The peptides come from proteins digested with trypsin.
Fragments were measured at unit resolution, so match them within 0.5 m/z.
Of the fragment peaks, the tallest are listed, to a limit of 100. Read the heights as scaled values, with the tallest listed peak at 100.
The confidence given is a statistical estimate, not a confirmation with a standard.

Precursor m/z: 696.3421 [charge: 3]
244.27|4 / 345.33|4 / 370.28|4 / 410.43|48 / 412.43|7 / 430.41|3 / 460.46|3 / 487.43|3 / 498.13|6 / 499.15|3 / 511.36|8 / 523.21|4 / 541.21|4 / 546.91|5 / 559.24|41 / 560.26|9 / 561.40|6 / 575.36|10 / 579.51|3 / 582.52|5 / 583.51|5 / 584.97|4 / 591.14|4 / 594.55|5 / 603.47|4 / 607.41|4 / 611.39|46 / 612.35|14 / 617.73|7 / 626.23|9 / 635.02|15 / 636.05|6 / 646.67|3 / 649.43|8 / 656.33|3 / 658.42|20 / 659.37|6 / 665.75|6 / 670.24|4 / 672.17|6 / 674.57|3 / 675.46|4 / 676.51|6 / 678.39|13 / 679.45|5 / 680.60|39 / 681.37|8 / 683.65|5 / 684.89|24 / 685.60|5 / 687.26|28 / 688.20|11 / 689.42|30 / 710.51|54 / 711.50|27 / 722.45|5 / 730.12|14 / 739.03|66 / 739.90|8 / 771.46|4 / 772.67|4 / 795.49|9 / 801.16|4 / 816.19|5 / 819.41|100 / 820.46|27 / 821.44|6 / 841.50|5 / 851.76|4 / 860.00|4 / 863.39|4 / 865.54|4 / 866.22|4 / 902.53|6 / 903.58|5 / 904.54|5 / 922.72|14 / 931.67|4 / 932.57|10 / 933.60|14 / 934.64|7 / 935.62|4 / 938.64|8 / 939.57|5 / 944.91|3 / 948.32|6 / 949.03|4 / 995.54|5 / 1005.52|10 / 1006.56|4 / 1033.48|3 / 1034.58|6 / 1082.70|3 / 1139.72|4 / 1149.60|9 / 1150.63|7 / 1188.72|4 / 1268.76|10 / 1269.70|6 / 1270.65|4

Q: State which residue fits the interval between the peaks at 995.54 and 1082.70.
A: The two peaks differ by 87.16; this matches serine (S), residue mass 87.03.

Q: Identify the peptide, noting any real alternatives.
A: AQGIQIVPMGSGEPDFDTPK (99%)

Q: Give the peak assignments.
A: 244.27 (y2 +PK), 345.33 (y3 +T), 607.41 (y5 +FD), 722.45 (y6 +D), 819.41 (y7 +P), 410.43 (y7²⁺), 1005.52 (y9 +GE), 546.91 (y10²⁺ +S), 1149.60 (y11 +G), 575.36 (y11²⁺), 689.42 (y13²⁺ +PM), 739.03 (y14²⁺ +V), 795.49 (y15²⁺ +I), 370.28 (b4), 611.39 (b6 +QI), 710.51 (b7 +V), 938.64 (b9 +PM), 995.54 (b10 +G), 1082.70 (b11 +S), 1139.72 (b12 +G), 1268.76 (b13 +E), 635.02 (b13²⁺), 922.72 (b18²⁺), 680.60 (y13-H2O²⁺), 730.12 (y14-H2O²⁺), 612.35 (b6 isotope), 711.50 (b7 isotope), 820.46 (y7 isotope), 939.57 (b9 isotope), 1006.56 (y9 isotope), 1150.63 (y11 isotope), 1269.70 (b13 isotope)

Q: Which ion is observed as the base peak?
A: m/z 819.41 is due to y7, that is, the last 7 residues (PDFDTPK), charge 1+.

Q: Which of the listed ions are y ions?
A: y2, y3, y5, y6, y7, y9, y10, y11, y13, y14 and y15.